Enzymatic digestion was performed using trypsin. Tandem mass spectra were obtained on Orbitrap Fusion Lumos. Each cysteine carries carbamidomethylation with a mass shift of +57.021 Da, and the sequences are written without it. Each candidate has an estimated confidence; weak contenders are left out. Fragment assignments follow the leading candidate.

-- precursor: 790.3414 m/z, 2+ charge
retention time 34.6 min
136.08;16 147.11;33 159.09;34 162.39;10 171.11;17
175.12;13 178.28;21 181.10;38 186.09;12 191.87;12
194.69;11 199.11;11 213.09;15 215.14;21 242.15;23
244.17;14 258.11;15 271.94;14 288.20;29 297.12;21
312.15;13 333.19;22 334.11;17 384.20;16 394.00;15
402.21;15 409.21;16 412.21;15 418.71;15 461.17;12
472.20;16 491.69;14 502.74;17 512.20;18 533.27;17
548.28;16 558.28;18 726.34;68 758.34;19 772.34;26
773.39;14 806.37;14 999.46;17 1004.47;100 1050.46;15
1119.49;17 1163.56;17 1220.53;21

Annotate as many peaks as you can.
mz,ion
147.11,y1+
333.19,y2+
533.27,y4+
806.37,y7+
1004.47,y9+
502.74,y9++
1119.49,y10+
1220.53,y11+
461.17,b4+
181.10,b2-CH4SO+
512.20,b5-CH4SO+
258.11,int. ADA
472.20,int. PTSAD
159.09,imm(W)

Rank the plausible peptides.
{"M(ox)PDTDPTSADAEWK": "fairly high, 90%"}

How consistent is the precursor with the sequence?
Expected m/z 790.3327; deviation +11.0 ppm.